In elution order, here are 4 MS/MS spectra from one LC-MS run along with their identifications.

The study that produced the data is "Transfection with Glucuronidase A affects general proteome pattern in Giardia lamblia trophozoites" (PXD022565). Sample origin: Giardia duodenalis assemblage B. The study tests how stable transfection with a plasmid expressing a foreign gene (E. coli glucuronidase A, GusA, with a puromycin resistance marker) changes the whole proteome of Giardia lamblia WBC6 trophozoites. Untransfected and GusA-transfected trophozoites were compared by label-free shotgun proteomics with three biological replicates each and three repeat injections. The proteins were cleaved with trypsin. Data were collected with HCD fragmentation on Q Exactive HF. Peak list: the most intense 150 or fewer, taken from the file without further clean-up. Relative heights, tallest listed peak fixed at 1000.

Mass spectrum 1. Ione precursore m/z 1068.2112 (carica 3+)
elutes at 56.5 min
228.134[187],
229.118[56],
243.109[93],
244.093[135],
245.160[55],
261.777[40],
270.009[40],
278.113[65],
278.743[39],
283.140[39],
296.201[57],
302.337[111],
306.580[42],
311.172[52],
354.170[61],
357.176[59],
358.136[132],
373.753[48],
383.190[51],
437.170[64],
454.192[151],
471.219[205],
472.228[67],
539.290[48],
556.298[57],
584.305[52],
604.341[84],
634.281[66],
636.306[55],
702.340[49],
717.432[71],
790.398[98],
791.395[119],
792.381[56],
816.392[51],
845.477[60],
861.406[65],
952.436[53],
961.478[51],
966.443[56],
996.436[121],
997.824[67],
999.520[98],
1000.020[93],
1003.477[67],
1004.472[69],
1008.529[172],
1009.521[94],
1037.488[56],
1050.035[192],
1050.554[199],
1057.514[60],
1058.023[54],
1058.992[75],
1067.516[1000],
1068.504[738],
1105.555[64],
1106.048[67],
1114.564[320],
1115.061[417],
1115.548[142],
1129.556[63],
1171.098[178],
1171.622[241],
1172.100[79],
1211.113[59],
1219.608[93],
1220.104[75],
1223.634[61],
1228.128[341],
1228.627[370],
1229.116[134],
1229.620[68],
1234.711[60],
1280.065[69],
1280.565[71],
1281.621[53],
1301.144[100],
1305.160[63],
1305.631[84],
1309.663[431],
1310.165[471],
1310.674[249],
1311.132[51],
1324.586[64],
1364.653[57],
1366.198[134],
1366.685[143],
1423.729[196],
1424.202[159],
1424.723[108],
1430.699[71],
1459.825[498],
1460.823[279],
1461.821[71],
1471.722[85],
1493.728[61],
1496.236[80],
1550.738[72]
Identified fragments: 604.341 -> y5, 717.432 -> y6 +I, 845.477 -> y7 +Q, 1008.529 -> y8 +Y, 1234.711 -> y10 +LL, 1459.825 -> y13 +PGA, 999.520 -> y18(2+), 1050.035 -> y19(2+) +T, 1114.564 -> y20(2+) +E, 1171.098 -> y21(2+) +I, 1228.128 -> y22(2+) +N, 1309.663 -> y23(2+) +Y, 1366.198 -> y24(2+) +L, 1423.729 -> y25(2+) +D, 228.134 -> b2 +LN, 471.219 -> b4 +QD, 584.305 -> b5 +L, 861.406 -> b7 +YN, 1105.555 -> y20-18(2+), 1219.608 -> y22-17(2+), 1301.144 -> y23-17(2+), 454.192 -> b4-17, 229.118 -> int(DL), 243.109 -> int(NQ), 244.093 -> int(QD), 278.113 -> int(YN), 357.176 -> int(QDL), 358.136 -> int(NQD), 1000.020 -> y18(2+) isotope, 1106.048 -> y20-18(2+) isotope, 1115.061 -> y20(2+) isotope, 1220.104 -> y22-17(2+) isotope, 1228.627 -> y22(2+) isotope, 1310.165 -> y23(2+) isotope, 1310.674 -> y23(2+) 2nd isotope, 1460.823 -> y13 isotope, 1461.821 -> y13 2nd isotope
Candidate sequences:
1. LNQDLYNIETSAENHPGALLYQISTQLR as its M+1 isotope [99%]

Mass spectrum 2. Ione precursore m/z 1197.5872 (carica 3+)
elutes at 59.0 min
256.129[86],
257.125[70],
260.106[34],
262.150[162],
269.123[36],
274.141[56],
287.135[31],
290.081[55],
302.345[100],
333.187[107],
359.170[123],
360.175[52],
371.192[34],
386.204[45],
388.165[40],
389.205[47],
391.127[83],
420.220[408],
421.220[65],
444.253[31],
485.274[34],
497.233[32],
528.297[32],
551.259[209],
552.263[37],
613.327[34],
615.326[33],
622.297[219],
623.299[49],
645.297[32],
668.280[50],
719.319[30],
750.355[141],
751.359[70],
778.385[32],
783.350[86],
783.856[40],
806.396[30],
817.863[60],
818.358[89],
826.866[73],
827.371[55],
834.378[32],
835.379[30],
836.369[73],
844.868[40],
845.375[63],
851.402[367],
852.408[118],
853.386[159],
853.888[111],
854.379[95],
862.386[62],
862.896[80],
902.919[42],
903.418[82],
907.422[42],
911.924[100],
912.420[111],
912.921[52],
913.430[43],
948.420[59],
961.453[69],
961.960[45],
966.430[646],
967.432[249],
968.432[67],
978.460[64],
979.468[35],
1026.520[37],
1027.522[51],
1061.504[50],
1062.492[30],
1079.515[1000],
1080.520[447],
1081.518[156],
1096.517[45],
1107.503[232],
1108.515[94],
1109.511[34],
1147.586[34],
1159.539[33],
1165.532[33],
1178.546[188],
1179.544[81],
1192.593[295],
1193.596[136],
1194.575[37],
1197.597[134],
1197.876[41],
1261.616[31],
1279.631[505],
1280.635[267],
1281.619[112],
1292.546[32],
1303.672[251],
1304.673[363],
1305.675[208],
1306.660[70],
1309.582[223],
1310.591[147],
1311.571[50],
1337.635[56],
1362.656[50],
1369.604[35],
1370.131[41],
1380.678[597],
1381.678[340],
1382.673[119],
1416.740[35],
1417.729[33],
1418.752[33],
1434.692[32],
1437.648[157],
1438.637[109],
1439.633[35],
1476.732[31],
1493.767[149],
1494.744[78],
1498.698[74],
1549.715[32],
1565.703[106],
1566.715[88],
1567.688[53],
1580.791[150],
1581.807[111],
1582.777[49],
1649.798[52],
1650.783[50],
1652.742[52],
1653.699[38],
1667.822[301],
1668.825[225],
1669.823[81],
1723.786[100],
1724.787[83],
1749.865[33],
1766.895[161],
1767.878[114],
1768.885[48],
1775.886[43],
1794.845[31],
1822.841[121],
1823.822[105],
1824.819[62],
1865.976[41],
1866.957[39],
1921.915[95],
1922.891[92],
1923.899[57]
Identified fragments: 262.150 -> y2 +SR, 333.187 -> y3 +A, 420.220 -> y4 +S, 551.259 -> y5 +M, 622.297 -> y6 +A, 750.355 -> y7 +Q, 851.402 -> y8 +T, 966.430 -> y9 +D, 1079.515 -> y10 +L, 1192.593 -> y11 +I, 1279.631 -> y12 +S, 1380.678 -> y13 +T, 1493.767 -> y14 +L, 1580.791 -> y15 +S, 1667.822 -> y16 +S, 1766.895 -> y17 +V, 1865.976 -> y18 +V, 274.141 -> b3 +SSV, 907.422 -> b8, 978.460 -> b9 +A, 1107.503 -> b10 +E, 1178.546 -> b11 +A, 1309.582 -> b12 +M, 1437.648 -> b13 +Q, 719.319 -> b13(2+), 1565.703 -> b14 +Q, 783.350 -> b14(2+), 1652.742 -> b15 +S, 826.866 -> b15(2+), 1723.786 -> b16 +A, 862.386 -> b16(2+), 1822.841 -> b17 +V, 911.924 -> b17(2+), 1921.915 -> b18 +V, 961.453 -> b18(2+), 834.378 -> y8-17, 948.420 -> y9-18, 1061.504 -> y10-18, 1062.492 -> y10-17, 1261.616 -> y12-18, 1362.656 -> y13-18, 1476.732 -> y14-17, 1649.798 -> y16-18, 1749.865 -> y17-17, 256.129 -> b3-18, 1292.546 -> b12-17, 817.863 -> b15-18(2+), 818.358 -> b15-17(2+), 853.386 -> b16-18(2+), 902.919 -> b17-18(2+), 903.418 -> b17-17(2+), 1096.517 -> b21-17(2+), 1794.845 -> a17, 257.125 -> int(QQ), 260.106 -> int(MQ), 269.123 -> int(QSA-18), 287.135 -> int(QSA), 386.204 -> int(QSAV), 388.165 -> int(MQQ), 389.205 -> int(SSLT), 421.220 -> y4 isotope, 552.263 -> y5 isotope, 623.299 -> y6 isotope, 751.359 -> y7 isotope, 783.856 -> b14(2+) isotope, 827.371 -> b15(2+) isotope, 835.379 -> y8-17 isotope, 852.408 -> y8 isotope, 853.888 -> b16-18(2+) isotope, 862.896 -> b16(2+) isotope, 912.420 -> b17(2+) isotope, 912.921 -> b17(2+) 2nd isotope, 913.430 -> b17(2+) 3rd isotope, 961.960 -> b18(2+) isotope, 967.432 -> y9 isotope, 968.432 -> y9 2nd isotope, 979.468 -> b9 isotope, 1080.520 -> y10 isotope, 1081.518 -> y10 2nd isotope, 1108.515 -> b10 isotope, 1109.511 -> b10 2nd isotope, 1179.544 -> b11 isotope, 1193.596 -> y11 isotope, 1280.635 -> y12 isotope, 1310.591 -> b12 isotope, 1381.678 -> y13 isotope, 1382.673 -> y13 2nd isotope, 1566.715 -> b14 isotope, 1581.807 -> y15 isotope, 1668.825 -> y16 isotope, 1669.823 -> y16 2nd isotope, 1724.787 -> b16 isotope
Candidate sequences:
1. SSVFTNDRAEAMQQSAVVSSLTSILDTQAMSASR as its M+2 isotope [99%]

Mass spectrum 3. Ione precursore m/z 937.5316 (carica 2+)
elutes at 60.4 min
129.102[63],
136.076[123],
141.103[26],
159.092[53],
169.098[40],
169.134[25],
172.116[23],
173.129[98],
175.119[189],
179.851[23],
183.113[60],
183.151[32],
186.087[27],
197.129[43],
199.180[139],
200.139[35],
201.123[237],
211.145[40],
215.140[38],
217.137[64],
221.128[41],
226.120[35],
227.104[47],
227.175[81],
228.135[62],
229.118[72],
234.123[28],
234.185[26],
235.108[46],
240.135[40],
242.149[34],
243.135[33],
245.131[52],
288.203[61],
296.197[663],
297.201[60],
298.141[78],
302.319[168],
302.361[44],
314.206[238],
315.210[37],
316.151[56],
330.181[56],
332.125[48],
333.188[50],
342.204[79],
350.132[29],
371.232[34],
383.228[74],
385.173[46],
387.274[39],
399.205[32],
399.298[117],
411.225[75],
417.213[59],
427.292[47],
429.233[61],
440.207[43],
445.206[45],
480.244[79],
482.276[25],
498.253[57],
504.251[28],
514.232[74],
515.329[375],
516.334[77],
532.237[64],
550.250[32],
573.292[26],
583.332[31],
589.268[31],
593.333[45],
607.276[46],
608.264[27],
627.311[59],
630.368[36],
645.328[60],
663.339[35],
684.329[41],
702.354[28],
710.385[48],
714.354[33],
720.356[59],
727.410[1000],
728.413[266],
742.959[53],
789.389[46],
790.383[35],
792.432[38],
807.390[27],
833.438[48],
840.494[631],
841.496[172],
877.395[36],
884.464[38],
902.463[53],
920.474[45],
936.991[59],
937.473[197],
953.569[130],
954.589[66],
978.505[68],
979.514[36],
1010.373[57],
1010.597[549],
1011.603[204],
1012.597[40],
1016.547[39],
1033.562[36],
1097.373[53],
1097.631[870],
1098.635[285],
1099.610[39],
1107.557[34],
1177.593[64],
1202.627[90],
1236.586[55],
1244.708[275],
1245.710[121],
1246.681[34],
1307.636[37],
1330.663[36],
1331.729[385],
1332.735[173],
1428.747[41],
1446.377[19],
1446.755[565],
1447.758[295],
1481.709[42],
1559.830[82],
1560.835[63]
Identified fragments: 175.119 -> y1 +R, 288.203 -> y2 +I, 387.274 -> y3 +V, 515.329 -> y4 +Q, 727.410 -> y6 +PD, 840.494 -> y7 +L, 953.569 -> y8 +I, 1010.597 -> y9 +G, 1097.631 -> y10 +S, 1244.708 -> y11 +F, 1331.729 -> y12 +S, 1446.755 -> y13 +D, 1559.830 -> y14 +I, 201.123 -> b2 +LS, 314.206 -> b3 +L, 427.292 -> b4 +I, 920.474 -> b9, 1033.562 -> b10 +I, 710.385 -> y6-17, 1428.747 -> y13-18, 183.113 -> b2-18, 296.197 -> b3-18, 902.463 -> b9-18, 173.129 -> a2, 399.298 -> a4, 183.151 -> int(LP-28), 199.180 -> int(LI-28), 200.139 -> int(QV-28), 211.145 -> int(LP), 227.175 -> int(LI), 228.135 -> int(QV), 229.118 -> int(ID), 235.108 -> int(SF), 298.141 -> int(IDS-18), 316.151 -> int(IDS), 332.125 -> int(DSF-18), 342.204 -> int(LID), 350.132 -> int(DSF), 371.232 -> int(SGIL), 429.233 -> int(SLID), 297.201 -> b3-18 isotope, 315.210 -> b3 isotope, 516.334 -> y4 isotope, 728.413 -> y6 isotope, 841.496 -> y7 isotope, 1011.603 -> y9 isotope, 1098.635 -> y10 isotope, 1245.710 -> y11 isotope, 1332.735 -> y12 isotope, 1447.758 -> y13 isotope, 1560.835 -> y14 isotope
Candidate sequences:
1. LSLIDSFSGILPDQVIR as its M+1 isotope [99%]

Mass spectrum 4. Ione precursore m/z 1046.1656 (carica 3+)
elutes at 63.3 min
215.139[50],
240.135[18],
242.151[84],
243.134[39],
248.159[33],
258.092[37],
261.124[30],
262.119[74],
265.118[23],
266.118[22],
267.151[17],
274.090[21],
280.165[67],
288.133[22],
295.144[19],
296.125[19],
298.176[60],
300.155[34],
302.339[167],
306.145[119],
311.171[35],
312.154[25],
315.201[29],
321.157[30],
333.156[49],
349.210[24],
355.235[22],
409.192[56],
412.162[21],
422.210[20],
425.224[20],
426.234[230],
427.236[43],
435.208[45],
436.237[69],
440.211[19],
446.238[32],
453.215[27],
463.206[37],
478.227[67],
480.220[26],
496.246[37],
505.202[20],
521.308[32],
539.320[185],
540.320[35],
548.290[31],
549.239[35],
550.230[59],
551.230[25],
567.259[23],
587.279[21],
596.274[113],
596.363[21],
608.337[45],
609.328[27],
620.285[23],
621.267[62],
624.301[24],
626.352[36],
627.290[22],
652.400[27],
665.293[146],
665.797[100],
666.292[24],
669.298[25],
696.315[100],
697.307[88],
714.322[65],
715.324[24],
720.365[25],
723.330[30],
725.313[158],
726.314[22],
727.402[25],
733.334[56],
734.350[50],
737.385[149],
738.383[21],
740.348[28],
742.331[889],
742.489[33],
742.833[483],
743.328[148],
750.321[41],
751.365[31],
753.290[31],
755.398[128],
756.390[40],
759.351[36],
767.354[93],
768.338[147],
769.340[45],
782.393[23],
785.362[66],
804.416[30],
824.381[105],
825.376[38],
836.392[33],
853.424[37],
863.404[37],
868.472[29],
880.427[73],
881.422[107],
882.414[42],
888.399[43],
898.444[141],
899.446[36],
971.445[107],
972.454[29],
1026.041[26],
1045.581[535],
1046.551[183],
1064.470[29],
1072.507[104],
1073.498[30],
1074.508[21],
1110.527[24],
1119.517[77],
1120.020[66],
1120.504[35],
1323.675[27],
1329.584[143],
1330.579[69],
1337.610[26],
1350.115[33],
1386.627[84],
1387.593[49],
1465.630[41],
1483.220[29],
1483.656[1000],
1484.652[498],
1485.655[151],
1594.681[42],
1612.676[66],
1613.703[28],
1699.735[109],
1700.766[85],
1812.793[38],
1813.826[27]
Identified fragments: 248.159 -> y2 +TK, 349.210 -> y3 +T, 436.237 -> y4 +S, 596.274 -> y5 +C[Carbamidomethyl], 725.313 -> y6 +E, 824.381 -> y7 +V, 971.445 -> y8 +F, 1072.507 -> y9 +T, 1329.584 -> y11 +PC[Carbamidomethyl], 665.293 -> y11(2+), 1386.627 -> y12 +G, 1483.656 -> y13 +P, 742.331 -> y13(2+), 1612.676 -> y14 +E, 1699.735 -> y15 +S, 1812.793 -> y16 +L, 1119.517 -> y20(2+), 306.145 -> b3 +SAF, 453.215 -> b4 +F, 567.259 -> b5 +N, 714.322 -> b6 +F, 785.362 -> b7 +A, 898.444 -> b8 +L, 1323.675 -> b12, 1465.630 -> y13-18, 733.334 -> y13-18(2+), 1594.681 -> y14-18, 1110.527 -> y20-18(2+), 288.133 -> b3-18, 435.208 -> b4-18, 549.239 -> b5-18, 550.230 -> b5-17, 696.315 -> b6-18, 697.307 -> b6-17, 767.354 -> b7-18, 768.338 -> b7-17, 880.427 -> b8-18, 881.422 -> b8-17, 242.151 -> int(LQ), 258.092 -> int(PC[Carbamidomethyl]), 262.119 -> int(FN), 267.151 -> int(FF-28), 280.165 -> int(LPS-18), 295.144 -> int(FF), 298.176 -> int(LPS), 333.156 -> int(NFA), 355.235 -> int(LQL), 412.162 -> int(PGPC[Carbamidomethyl]), 426.234 -> int(PSLQ), 446.238 -> int(NFAL), 539.320 -> int(PSLQL), 626.352 -> int(PSLQLS), 427.236 -> int(PSLQ) isotope, 540.320 -> int(PSLQL) isotope, 551.230 -> b5-17 isotope, 665.797 -> y11(2+) isotope, 715.324 -> b6 isotope, 726.314 -> y6 isotope, 742.833 -> y13(2+) isotope, 769.340 -> b7-17 isotope, 899.446 -> b8 isotope, 972.454 -> y8 isotope, 1120.020 -> y20(2+) isotope, 1330.579 -> y11 isotope, 1484.652 -> y13 isotope, 1485.655 -> y13 2nd isotope
Candidate sequences:
1. SAFFNFALPSLQLSEPGPC[Carbamidomethyl]TFVEC[Carbamidomethyl]STTK as its M+1 isotope [99%]